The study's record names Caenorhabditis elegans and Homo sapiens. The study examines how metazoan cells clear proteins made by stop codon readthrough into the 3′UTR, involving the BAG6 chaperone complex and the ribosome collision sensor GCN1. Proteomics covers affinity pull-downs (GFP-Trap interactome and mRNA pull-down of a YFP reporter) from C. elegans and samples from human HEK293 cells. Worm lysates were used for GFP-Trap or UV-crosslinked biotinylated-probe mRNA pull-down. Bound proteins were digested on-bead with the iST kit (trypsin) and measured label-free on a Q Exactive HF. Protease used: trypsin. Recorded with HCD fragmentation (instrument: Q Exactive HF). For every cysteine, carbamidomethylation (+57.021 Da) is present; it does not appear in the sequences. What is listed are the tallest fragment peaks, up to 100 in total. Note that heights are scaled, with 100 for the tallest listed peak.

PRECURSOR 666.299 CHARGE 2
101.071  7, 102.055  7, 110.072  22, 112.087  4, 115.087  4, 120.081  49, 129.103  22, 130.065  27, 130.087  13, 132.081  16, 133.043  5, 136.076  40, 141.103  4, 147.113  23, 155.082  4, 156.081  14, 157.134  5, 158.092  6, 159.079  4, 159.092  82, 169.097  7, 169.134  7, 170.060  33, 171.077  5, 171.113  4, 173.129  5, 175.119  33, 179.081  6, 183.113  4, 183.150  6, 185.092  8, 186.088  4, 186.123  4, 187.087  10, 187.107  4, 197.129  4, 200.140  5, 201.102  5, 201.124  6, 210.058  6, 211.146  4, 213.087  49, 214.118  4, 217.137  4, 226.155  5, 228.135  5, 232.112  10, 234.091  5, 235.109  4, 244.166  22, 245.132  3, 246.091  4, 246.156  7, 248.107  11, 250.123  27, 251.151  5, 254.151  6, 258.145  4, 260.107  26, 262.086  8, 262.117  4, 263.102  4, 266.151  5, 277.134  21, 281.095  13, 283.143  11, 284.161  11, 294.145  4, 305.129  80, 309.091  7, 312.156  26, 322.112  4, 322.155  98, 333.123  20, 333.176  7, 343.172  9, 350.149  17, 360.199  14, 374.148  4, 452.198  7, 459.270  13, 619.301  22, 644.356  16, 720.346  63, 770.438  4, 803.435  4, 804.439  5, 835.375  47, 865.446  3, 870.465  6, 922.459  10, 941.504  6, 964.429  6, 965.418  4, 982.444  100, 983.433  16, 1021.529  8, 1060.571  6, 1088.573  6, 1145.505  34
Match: WYFDTCVNAR
How sure: 0.99
Modifications: only the fixed ones
Formula: C60H82N16O17S
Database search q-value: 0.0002
Protein: Peptidase_M13_N domain-containing protein (nep-17, O45569)
Residues: 165-174
Observed mass: 1330.583 Da
Residues whose order the peaks leave open: none
Matched peaks: 175.12 [y1]; 246.16 [y2]; 360.20 [y3]; 459.27 [y4]; 619.30 [y5]; 720.35 [y6]; 835.38 [y7]; 982.44 [y8]; 1145.51 [y9]; 350.15 [b2]; 158.09 [y1-NH3]; 343.17 [y3-NH3]; 964.43 [y8-H2O]; 965.42 [y8-NH3]; 322.16 [a2]; 186.09 [internal NA]; 186.12 [internal VN-CO]; 214.12 [internal VN]; 232.11 [internal CV-CO]; 234.09 [internal TC-CO]; 235.11 [internal FD-CO]; 260.11 [internal CV]; 262.09 [internal TC]; 263.10 [internal FD]; 374.15 [internal CVN]; 112.09 [imm(R-NH3)]; 120.08 [imm(F)]; 133.04 [imm(C(cam))]; 136.08 [imm(Y)]; 159.09 [imm(W)]